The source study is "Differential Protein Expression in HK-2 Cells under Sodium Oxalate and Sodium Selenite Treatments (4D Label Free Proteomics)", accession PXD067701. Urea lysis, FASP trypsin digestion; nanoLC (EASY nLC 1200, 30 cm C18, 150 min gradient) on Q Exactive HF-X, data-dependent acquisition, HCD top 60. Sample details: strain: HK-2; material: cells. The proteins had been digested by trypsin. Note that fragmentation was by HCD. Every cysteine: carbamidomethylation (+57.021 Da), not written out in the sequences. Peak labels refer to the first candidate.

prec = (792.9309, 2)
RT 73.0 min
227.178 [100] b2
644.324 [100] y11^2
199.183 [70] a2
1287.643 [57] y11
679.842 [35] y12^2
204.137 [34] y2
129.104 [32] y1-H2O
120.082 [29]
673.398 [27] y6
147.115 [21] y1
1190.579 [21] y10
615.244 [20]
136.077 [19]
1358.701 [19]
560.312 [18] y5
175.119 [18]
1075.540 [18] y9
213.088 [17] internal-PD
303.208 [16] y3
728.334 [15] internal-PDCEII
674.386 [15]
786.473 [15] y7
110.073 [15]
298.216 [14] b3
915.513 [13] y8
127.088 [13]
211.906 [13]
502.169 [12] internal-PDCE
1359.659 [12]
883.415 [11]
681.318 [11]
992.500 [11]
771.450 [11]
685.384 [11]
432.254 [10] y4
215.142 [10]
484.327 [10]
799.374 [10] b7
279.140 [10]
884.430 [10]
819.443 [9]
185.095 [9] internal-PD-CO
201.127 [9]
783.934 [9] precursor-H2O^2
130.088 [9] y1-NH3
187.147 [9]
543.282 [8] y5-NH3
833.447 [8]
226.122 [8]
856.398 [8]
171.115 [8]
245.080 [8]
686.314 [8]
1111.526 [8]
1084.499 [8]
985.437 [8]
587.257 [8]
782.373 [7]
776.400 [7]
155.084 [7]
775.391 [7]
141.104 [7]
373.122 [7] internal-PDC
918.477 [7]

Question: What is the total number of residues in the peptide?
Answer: A total of 14 residues.

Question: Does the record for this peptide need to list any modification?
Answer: No, none.

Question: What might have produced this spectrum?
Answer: LLAPDCEIIQEVGK, probability 99%

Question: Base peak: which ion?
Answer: m/z 227.178 is due to b2, that is, the first 2 residues (LL), charge 1+.

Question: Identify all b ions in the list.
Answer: b2, b3 and b7.

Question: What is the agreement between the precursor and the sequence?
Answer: Against the calculated m/z of 792.9187, the error is +15.4 ppm.